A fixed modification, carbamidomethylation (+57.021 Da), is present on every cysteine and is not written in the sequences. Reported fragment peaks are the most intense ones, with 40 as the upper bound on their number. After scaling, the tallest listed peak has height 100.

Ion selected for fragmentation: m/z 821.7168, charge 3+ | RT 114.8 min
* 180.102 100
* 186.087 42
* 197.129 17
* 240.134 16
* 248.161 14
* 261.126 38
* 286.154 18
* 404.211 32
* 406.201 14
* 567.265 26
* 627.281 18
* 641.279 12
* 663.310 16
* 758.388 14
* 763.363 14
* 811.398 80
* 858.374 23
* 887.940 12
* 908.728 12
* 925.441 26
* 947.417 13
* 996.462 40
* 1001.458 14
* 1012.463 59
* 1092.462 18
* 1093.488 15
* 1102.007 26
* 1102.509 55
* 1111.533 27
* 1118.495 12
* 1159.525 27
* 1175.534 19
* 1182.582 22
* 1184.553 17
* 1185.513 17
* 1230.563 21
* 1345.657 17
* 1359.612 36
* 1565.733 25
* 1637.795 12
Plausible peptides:
1) IM(+15.99)ATAADHAGYYAVSNPFYGAEK, 90%
PTMs: oxidation on M2; Elemental formula: C111H159N27O35S; Theoretical neutral mass: 2462.1213 Da; Precursor error: +3.0 ppm; Share of listed intensity explained: 48%; Cleavages seen: 10 of 22; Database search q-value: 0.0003; Taxon: Aquifex aeolicus; Observed mass: 2462.129 Da; Order taken from the database: A3-A9, G10-Y11, P17-Y19, G20-K23
Matched peaks:
  197.13 b2-CH4SO
  261.13 b2
  404.21 y4
  406.20 y7^2
  641.28 b12^2
  811.40 y7
  925.44 y8
  1012.46 y9
  1093.49 y21-NH3^2
  1102.01 y21^2
  1102.51 y21^2+i
  1111.53 y10
  1118.50 b11
  1175.53 y22^2
  1182.58 y11
  1345.66 y12
  1565.73 y14

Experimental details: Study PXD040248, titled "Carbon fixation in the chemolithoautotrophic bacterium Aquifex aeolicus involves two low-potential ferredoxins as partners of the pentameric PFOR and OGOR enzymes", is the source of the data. Material from Aquifex aeolicus was analysed. The sample: strain: VF5; material: cells; medium: SME mineral medium with thiosulfate under H2/CO2; time: late exponential phase; extract: total protein extract (5% SDS), S-Trap digestion. Proteolysis: trypsin. The instrument was Q Exactive, and the fragmentation method was HCD.